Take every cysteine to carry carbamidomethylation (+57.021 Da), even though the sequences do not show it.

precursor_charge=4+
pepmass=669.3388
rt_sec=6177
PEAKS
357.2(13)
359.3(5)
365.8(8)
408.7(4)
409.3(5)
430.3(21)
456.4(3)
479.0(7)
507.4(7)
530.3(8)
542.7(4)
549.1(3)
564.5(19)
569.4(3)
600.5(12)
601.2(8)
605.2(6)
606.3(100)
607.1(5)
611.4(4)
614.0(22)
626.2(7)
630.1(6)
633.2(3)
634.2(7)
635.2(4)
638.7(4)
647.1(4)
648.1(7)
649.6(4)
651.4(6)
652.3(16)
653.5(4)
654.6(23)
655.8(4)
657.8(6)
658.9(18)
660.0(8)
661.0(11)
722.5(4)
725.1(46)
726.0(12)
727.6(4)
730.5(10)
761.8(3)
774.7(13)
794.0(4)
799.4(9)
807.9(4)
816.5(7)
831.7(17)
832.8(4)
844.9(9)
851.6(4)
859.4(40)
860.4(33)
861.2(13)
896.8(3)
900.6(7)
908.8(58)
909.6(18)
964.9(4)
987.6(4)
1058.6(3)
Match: [Carbamyl]-VHIHAEEPGNVLNYAQHYGELIK
Estimated confidence: 85%
Other contenders: anything else (15%)
PTMs: carbamylation on the N-terminus | Monoisotopic mass: 2673.3299 Da | Precursor error: -1.4 ppm | Matched intensity: 52% | Cleavages seen: 10 of 22 | Protein: Protein YloV (yloV, O34751) | Residues: 284-306 | Neutral mass: 2673.326 Da
Assignments: b6 2+ 365.8, b7 2+ or y7 2+ 430.3, b4 530.3, b10 2+ 564.5, b5 601.2, y16 3+ or b16 3+ 606.3, b11 2+ 614.0, y6 722.5, y12 2+ 725.1, b13 2+ 727.6, b6 730.5, y13 2+ 774.7, y21 3+ 799.4, y14 2+ 831.7, y7 or b7 859.4, y16 2+ or b16 2+ 908.8, y8 987.6

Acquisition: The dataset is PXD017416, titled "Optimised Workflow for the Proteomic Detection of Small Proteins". The sample derives from Bacillus subtilis subsp. subtilis str. 168. The sample: strain: 168 trp+; material: cells; extract: Lys-C digest; method: LTQ Orbitrap Elite, CID. Peptide fragmentation: CID. Expect fragment mass errors of up to 0.5 m/z.